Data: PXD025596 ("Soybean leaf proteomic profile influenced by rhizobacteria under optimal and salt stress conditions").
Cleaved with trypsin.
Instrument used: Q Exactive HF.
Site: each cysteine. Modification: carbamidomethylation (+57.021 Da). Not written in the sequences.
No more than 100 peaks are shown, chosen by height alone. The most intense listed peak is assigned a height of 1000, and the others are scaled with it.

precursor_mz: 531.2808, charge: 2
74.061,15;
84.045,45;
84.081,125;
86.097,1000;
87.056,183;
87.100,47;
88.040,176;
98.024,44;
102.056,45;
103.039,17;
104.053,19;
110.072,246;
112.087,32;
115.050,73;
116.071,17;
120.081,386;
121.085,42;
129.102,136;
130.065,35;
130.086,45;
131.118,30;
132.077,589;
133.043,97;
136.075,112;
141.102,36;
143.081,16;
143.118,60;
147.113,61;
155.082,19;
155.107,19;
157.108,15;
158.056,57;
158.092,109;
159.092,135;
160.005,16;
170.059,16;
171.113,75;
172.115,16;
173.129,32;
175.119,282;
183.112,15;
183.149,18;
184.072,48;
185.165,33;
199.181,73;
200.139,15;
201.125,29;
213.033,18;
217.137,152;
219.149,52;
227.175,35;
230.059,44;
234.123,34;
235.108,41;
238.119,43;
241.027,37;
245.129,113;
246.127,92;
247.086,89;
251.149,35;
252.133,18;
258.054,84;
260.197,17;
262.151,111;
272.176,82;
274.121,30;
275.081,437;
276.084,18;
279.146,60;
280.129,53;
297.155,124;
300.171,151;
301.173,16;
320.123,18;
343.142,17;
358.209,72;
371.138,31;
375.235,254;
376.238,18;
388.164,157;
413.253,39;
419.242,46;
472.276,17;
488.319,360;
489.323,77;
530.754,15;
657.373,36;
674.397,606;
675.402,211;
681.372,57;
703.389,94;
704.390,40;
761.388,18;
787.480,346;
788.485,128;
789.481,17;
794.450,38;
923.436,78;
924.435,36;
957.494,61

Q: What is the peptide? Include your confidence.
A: NCLWILSR [0.99]

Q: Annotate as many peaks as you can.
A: 175.119 (y1 +R), 262.151 (y2 +S), 375.235 (y3 +L), 488.319 (y4 +I), 674.397 (y5 +W), 787.480 (y6 +L), 275.081 (b2 +NC), 388.164 (b3 +L), 157.108 (y1-H2O), 158.092 (y1-NH3), 358.209 (y3-NH3), 657.373 (y5-NH3), 258.054 (b2-NH3), 371.138 (b3-NH3), 87.056 (a1), 247.086 (a2), 173.129 (int(LS-CO)), 183.112 (int(LS-H2O)), 199.181 (int(IL-CO)), 201.125 (int(LS)), 227.175 (int(IL)), 246.127 (int(CL-CO)), 272.176 (int(LW-CO)), 274.121 (int(CL)), 300.171 (int(LW)), 413.253 (int(LWI)), 86.097 (imm. L/I), 112.087 (imm. R-NH3), 133.043 (imm. C(cam)), 159.092 (imm. W), 87.100 (imm. L/I isotope), 276.084 (b2 isotope), 301.173 (int(LW) isotope), 376.238 (y3 isotope), 489.323 (y4 isotope), 675.402 (y5 isotope), 788.485 (y6 isotope)

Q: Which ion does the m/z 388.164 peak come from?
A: m/z 388.164 is identified as b3, representing the first 3 residues (NCL), charge 1+.